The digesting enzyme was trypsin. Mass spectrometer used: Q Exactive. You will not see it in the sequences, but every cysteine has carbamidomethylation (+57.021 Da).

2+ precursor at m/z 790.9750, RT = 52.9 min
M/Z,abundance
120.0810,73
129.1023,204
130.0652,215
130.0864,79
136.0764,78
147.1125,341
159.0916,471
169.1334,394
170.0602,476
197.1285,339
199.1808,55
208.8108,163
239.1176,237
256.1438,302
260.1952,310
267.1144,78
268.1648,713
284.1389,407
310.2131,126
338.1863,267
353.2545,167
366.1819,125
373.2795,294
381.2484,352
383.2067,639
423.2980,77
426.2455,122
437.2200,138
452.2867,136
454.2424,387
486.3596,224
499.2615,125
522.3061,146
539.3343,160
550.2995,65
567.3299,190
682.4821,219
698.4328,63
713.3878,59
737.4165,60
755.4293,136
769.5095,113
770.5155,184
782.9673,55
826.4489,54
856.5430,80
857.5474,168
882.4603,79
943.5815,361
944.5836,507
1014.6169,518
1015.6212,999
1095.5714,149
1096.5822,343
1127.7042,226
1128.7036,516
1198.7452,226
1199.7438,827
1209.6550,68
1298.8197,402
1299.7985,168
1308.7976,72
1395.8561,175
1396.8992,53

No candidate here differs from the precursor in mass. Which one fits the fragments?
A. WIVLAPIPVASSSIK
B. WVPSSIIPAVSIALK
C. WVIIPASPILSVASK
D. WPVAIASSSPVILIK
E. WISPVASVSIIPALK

Best fit: D
Compare the matched b and y ions: 2 for A, 4 for B, 1 for C, 16 for D and 2 for E.

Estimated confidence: 99%
Fragment ions:
| m/z | ion |
|---|---|
| 268.1648 | int PVA |
| 383.2067 | b3 |
| 1014.6169 | y10 |
| 159.0916 | W immonium |
| 284.1389 | b2 |
| 454.2424 | b4 |
| 943.5815 | y9 |
| 381.2484 | int PVAI |
| 147.1125 | y1 |
| 260.1952 | y2 |
| 256.1438 | a2 |
| 373.2795 | y3 |
| 1198.7452 | y12 |
| 1127.7042 | y11 |
| 486.3596 | y4 |
| 682.4821 | y6 |
| 129.1023 | y1-H2O |
| 567.3299 | b5 |
| 539.3343 | a5 |
| 1095.5714 | b11 |
| 452.2867 | int PVAIA |
| 310.2131 | int PVI |
| 426.2455 | a4 |
| 769.5095 | y7 |
| 856.5430 | y8 |
| 130.0864 | y1-NH3 |
| 423.2980 | int PVIL |